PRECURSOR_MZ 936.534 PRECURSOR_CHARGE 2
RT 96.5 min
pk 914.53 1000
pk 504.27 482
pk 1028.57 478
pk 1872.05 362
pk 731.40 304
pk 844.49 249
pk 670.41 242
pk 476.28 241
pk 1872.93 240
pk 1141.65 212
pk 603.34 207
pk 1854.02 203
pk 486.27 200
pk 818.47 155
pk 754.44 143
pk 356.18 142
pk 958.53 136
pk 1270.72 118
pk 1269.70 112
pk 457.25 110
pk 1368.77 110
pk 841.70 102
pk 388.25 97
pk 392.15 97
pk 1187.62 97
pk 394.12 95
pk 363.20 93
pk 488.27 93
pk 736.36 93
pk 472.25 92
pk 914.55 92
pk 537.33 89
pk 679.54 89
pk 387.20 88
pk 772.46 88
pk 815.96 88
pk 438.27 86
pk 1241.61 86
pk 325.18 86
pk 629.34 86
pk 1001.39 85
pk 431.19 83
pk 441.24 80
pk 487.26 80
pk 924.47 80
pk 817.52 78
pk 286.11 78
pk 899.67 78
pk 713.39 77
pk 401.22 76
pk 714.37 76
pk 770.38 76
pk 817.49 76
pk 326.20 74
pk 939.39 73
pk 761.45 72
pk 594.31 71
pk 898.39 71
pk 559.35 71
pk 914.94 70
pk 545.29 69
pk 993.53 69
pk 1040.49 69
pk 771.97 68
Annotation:
b_4-H2O+	387.20
internal LNPF	472.25
a_5+	476.28
b_5-H2O+	486.27
b_5+	504.27
b_6+	603.34
y_6+	670.41
b_7-H2O+	713.39
b_7-NH3+	714.37
b_7+	731.40
y_7+	817.49
b_8+	844.49
y_8+	914.53
b_9+	958.53
y_9+	1028.57
y_10+	1141.65
y_11+	1269.70
y_12+	1368.77
precursor+	1872.05
Matches:
1. GFLSVVQLNPFPAELIK (90%)
Mods: none; Monoisotopic mass: 1871.0557 Da; Intensity explained: 53%; Bond coverage: 7 of 16; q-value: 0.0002; Species: Bos taurus; Residues whose order the peaks leave open: G1-V5, P12-K17

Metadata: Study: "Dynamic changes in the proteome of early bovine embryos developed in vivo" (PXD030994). In terms of species, the sample is from Bos taurus. Sample conditions: strain: Holstein (donor dams); material: pooled embryos; setting: developed in vivo; time: 8-12 cell stage. For digestion, trypsin was used. Acquisition was done on timsTOF Pro.